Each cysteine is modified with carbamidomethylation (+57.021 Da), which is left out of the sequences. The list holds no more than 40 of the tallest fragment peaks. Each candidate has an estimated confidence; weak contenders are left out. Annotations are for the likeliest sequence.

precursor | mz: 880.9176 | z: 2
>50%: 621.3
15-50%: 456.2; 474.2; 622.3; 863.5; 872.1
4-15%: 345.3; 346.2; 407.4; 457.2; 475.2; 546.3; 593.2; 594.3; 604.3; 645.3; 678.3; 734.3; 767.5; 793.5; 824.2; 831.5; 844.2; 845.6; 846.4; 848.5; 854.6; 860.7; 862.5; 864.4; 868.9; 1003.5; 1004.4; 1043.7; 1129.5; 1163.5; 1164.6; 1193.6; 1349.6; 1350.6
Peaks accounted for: y4 (546.3), y5 (645.3), y6 (831.5), y7(2+) (474.2), y8 (1003.5), y9 (1163.5), y11 (1349.6), y13(2+) (767.5), p-H2O(2+) (872.1), y9 M+1 (1164.6), y11 M+1 (1350.6)
Leading candidate: INALGECGDWVELER
Reliability: 0.99
Not ruled out: n/a
Molecular formula: C75H117N21O26S | Theoretical neutral mass: 1759.8199 Da | Precursor error: +0.4 ppm | Bonds covered: 8 of 14 | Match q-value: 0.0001 | Stretches of unproven order: I1-N2, A3-L4, G5-E6, E12-R15

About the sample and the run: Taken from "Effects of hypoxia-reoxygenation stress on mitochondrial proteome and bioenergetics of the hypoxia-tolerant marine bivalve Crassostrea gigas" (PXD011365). The sample was sourced from Magallana gigas. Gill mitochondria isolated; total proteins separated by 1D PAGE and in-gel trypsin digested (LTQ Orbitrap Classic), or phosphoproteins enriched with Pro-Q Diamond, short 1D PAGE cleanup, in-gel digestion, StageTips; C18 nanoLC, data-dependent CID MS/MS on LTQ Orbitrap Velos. Sample conditions: material: gill mitochondria; extract: phosphoprotein-enriched mitochondrial proteins. The peptides result from digestion with trypsin. The fragment scans are low resolution (about ±0.5 m/z).